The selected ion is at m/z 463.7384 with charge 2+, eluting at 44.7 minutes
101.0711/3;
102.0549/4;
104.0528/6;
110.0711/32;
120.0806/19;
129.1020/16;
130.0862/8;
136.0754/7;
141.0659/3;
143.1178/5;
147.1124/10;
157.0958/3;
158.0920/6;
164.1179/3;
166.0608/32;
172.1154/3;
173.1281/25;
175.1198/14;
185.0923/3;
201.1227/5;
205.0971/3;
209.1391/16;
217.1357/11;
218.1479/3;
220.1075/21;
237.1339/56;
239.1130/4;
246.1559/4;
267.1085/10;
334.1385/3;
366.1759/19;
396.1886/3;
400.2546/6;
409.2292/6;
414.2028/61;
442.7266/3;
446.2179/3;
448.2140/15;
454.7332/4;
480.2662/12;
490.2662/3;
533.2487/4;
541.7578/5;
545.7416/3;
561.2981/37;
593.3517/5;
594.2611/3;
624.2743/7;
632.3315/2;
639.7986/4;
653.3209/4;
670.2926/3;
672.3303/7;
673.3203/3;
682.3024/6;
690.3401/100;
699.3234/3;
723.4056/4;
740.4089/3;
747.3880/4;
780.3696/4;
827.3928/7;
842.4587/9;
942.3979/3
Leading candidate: VHELGSER (prob. 99%)
PTMs: none
Formula: C38H63N13O14
Calculated monoisotopic mass: 925.4617 Da
Mass error: +0.5 ppm
Share of listed intensity explained: 56%
Bonds covered: 5 of 7
Observed mass: 925.462 Da
Termini: one end was not made by the enzyme
Order not shown by the fragments: G5-E7
Peak labels: 102.0549 = imm. E | 110.0711 = imm. H | 158.0920 = y1-NH3 | 175.1198 = y1 | 209.1391 = a2 | 237.1339 = b2 | 239.1130 = HE-CO internal | 267.1085 = HE internal | 366.1759 = b3 | 414.2028 = y7(2+) | 448.2140 = y4 | 454.7332 = p-H2O(2+) | 561.2981 = y5 | 672.3303 = y6-H2O | 673.3203 = y6-NH3 | 690.3401 = y6 | 827.3928 = y7

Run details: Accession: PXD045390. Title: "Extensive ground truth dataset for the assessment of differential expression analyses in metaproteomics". Proteolysis was carried out with trypsin. Acquired on Orbitrap Exploris 480 with HCD.